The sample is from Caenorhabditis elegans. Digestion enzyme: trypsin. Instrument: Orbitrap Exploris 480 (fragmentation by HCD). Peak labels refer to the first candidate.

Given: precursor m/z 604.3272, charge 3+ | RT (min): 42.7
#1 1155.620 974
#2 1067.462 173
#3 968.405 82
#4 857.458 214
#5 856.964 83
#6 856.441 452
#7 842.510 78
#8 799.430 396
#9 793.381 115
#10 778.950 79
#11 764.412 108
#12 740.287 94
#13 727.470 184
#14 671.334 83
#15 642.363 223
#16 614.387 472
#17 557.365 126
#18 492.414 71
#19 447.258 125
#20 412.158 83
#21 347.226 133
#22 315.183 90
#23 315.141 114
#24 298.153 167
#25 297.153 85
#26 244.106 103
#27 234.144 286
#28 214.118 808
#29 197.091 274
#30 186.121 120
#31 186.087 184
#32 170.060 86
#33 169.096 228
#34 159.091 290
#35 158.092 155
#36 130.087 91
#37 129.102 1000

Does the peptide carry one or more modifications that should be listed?
None.

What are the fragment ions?
ion	m/z
y1-H2O	129.10
y1-NH3	130.09
internal-NA-CO	158.09
imm. W	159.09
internal-NA	186.09
a2	186.12
b2-NH3	197.09
b2	214.12
y2	234.14
internal-GW	244.11
internal-WK	315.18
y3	347.23
y5	557.37
y6	614.39
y12²⁺	642.36
y7	727.47
y15²⁺	799.43
y16²⁺	856.44
b10-NH3	1067.46
y11	1155.62

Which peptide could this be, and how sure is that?
VNAGWKPDTDIGPLISK
Estimated confidence: 99%

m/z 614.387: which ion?
m/z 614.387 = y6; the last 6 residues (GPLISK), charge 1+.

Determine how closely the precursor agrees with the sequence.
theoretical_mz=604.3281; error=-1.5 ppm.

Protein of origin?
Probable methylmalonate-semialdehyde/malonate-semialdehyde dehydrogenase [acylating], mitochondrial (alh-8, P52713), residues 335 to 351.